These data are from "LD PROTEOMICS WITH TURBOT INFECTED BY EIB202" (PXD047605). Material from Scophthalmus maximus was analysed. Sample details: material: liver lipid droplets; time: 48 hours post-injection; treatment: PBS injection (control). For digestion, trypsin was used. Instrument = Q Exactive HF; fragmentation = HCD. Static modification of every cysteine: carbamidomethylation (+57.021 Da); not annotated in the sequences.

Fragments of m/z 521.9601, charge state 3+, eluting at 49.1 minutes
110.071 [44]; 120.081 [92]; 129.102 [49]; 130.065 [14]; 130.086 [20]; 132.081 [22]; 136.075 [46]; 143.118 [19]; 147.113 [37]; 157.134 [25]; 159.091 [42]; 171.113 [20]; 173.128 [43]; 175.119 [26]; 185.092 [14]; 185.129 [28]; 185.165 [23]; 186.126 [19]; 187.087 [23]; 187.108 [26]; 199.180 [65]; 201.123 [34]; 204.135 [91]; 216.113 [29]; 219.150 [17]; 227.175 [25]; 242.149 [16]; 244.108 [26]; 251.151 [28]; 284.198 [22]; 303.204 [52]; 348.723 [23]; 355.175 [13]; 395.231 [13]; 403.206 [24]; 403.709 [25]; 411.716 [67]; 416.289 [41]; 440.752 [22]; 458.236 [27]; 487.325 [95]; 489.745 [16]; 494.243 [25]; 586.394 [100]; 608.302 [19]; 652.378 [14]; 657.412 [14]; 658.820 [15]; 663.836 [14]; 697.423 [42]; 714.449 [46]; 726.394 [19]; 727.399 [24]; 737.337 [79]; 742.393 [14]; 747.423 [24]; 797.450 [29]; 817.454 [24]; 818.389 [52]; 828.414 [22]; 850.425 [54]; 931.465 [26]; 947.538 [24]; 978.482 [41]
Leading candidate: GWLHNELQVALVGK [99%]
Modifications: none | Calculated mass: 1562.8569 Da | Backbone bonds with an ion: 10 of 13 | Precursor neutral mass: 1562.858 Da | Residues whose order the peaks leave open: G1-W2, L3-N5
Peak identities:
- y1, 147.113
- y2, 204.135
- y3, 303.204
- y4, 416.289
- y5, 487.325
- y6, 586.394
- y7, 714.449
- b2, 244.108
- b5, 608.302
- b6, 737.337
- b7, 850.425
- b8, 978.482
- b8 2+, 489.745
- y1-H2O, 129.102
- y1-NH3, 130.086
- y2-H2O, 186.126
- y2-NH3, 187.108
- y7-NH3, 697.423
- y12-NH3 2+, 652.378
- a2, 216.113
- int(VA-CO), 143.118
- int(AL-CO), 157.134
- int(VA), 171.113
- int(AL), 185.129
- int(LQ), 242.149
- int(LH), 251.151
- int(VAL), 284.198
- imm(H), 110.071
- imm(W), 159.091